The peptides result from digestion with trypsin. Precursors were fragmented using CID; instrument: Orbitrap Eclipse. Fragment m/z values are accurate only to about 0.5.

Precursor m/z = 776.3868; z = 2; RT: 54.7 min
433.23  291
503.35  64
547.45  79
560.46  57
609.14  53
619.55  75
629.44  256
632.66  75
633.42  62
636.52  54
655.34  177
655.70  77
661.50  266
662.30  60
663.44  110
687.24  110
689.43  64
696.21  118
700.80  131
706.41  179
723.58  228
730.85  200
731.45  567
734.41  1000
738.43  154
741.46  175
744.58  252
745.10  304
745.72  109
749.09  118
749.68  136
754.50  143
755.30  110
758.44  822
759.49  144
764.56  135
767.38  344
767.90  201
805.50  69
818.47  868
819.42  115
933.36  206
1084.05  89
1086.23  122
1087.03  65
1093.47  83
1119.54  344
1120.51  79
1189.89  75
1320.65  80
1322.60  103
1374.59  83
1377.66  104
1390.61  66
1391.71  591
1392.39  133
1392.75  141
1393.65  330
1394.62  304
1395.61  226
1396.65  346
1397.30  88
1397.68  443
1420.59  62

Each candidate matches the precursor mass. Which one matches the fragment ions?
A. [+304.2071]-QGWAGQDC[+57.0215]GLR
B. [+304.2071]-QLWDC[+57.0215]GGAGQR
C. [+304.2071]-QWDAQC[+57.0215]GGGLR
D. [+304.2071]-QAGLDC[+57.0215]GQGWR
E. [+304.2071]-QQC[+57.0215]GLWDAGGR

C: [+304.2071]-QWDAQC[+57.0215]GGGLR. How many b and y ions does each candidate match? 5 for A, 5 for B, 10 for C, 4 for D and 6 for E.

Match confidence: 99%
Peaks accounted for: 734.41 b3, 818.47 y8, 767.38 precursor-H2O++, 1119.54 y10, 433.23 b1, 933.36 y9 or b5, 706.41 a3, 819.42 y8 isotope, 1377.66 b10, 1093.47 b6, 1120.51 y10 isotope, 805.50 b4, 560.46 y10++